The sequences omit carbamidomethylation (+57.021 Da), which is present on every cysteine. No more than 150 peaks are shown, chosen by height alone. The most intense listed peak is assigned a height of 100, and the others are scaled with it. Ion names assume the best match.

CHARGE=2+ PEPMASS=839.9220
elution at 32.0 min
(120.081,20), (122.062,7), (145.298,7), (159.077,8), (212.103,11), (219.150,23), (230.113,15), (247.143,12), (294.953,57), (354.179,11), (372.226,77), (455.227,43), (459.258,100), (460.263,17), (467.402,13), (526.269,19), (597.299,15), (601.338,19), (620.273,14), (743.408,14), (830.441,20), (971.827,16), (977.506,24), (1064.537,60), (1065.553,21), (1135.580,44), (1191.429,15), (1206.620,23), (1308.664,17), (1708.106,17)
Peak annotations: 372.226 [y3 +PQK], 459.258 [y4 +S], 601.338 [y6 +AA], 743.408 [y8 +AA], 830.441 [y9 +S], 977.506 [y10 +F], 1064.537 [y11 +S], 1135.580 [y12 +A], 1206.620 [y13 +A], 159.077 [b2 +SA], 230.113 [b3 +A], 212.103 [b3-H2O], 354.179 [b5-H2O], 455.227 [b6-H2O], 526.269 [b7-H2O], 597.299 [b8-H2O], 120.081 [immonium F], 460.263 [y4 13C]
Hits:
  SAAAATAASFSAAAASPQK, 0.99
Molecular formula: C71H115N21O26; Precursor error: -1.6 ppm; Share of listed intensity explained: 71%; Bonds covered: 11 of 18; From protein: Akirin-2 (AKIRIN2, Q53H80); Location: 42-60; Species: Homo sapiens; Neutral mass: 1677.829 Da

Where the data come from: Sample source (organism): Homo sapiens. Fragmentation method: HCD.